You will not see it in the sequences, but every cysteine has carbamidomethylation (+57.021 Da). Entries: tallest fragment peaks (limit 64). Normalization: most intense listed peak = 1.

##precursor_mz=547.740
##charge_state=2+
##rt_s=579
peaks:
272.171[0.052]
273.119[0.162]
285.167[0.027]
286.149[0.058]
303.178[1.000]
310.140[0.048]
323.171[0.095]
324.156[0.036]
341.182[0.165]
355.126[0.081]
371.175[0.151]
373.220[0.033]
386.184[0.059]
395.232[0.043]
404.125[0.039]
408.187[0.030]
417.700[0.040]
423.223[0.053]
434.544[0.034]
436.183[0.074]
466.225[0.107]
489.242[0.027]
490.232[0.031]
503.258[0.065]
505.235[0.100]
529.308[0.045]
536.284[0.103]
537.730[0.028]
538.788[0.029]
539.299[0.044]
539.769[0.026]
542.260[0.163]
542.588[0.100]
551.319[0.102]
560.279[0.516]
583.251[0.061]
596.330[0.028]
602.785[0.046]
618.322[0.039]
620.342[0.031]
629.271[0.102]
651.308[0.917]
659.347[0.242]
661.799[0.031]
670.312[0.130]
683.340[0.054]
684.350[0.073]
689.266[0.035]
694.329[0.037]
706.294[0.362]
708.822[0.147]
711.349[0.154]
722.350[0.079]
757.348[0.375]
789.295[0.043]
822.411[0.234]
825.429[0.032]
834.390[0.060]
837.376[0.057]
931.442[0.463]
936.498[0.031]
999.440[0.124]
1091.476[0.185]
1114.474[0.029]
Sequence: EGADADYTPR, 99%
Modified residues: none
Monoisotopic mass: 1093.4676 Da
Explained intensity: 17%
Backbone bonds with an ion: 6 of 9
Residues whose order the peaks leave open: E1-A3, P9-R10
Assignments: y2 272.17 | b4-18 355.13 | y3 373.22 | y4 536.28 | y5 651.31 | y6 722.35 | y7 837.38
Looks chimeric with: KPDPICPKCGADQR, 3+, precursor 547.93. Ions: y2 303.18 | b3 341.18 | y4 489.24 | b5 551.32 | y6 706.29 | b6 711.35 | y7 834.39 | y8 931.44 | b8 936.50 | y9 1091.48

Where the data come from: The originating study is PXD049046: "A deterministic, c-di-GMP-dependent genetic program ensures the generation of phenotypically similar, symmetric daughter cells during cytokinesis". The biological source of the sample is Myxococcus xanthus. Recorded for this sample: material: cells; treatment: biotin 100 µM and cephalexin 35 µg/ml; time: 4 h; medium: 1% CTT liquid medium; extract: streptavidin enrichment of biotinylated proteins, on-bead tryptic digest. Digestion enzyme: trypsin. Peptides were fragmented with HCD and the spectra were recorded on Orbitrap Exploris 480.